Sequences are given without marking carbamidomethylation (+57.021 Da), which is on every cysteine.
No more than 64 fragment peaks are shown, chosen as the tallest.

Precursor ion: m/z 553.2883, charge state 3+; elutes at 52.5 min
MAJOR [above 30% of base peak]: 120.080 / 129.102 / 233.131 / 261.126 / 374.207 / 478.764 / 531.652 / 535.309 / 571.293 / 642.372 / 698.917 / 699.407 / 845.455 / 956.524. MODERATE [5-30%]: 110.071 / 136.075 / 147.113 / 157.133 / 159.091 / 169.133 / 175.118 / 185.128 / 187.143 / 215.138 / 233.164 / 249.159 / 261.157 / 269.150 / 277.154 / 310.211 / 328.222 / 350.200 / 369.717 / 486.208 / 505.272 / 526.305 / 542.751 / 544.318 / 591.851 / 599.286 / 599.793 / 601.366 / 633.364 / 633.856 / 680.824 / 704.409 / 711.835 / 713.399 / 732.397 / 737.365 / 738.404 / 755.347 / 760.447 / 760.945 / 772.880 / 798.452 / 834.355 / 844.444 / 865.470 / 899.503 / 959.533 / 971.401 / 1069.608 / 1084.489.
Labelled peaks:
y1: 175.12
y7: 834.36
y8: 971.40
y8(2+): 486.21
y9: 1084.49
y9(2+): 542.75
y10(2+): 599.29
y11(2+): 680.82
y12(2+): 737.37
y13(2+): 772.88
b2: 185.13
a2: 157.13
H immonium: 110.07
Y immonium: 136.08
y10(2+)+i: 599.79
Assignment: LALYLLHNDMNNAR - probable, 90%
Precursor error: +1.5 ppm | Intensity explained: 15% | Bonds covered: 8 of 13 | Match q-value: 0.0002 | From protein: COP9 signalosome complex subunit 8 (COPS8, Q99627) | Organism: Homo sapiens | Precursor neutral mass: 1656.843 Da | Peptide ends: one end was not made by the enzyme | Order not fixed by the main ion series: N8-A13

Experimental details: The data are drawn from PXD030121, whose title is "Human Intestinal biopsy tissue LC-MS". Organism: Homo sapiens. Recorded for this sample: material: colon biopsy tissue; clinical group: severe ulcerative colitis; treatment: none (no infliximab history). Protease: trypsin. The measurements used Orbitrap Exploris 480 as the mass spectrometer and HCD for fragmentation.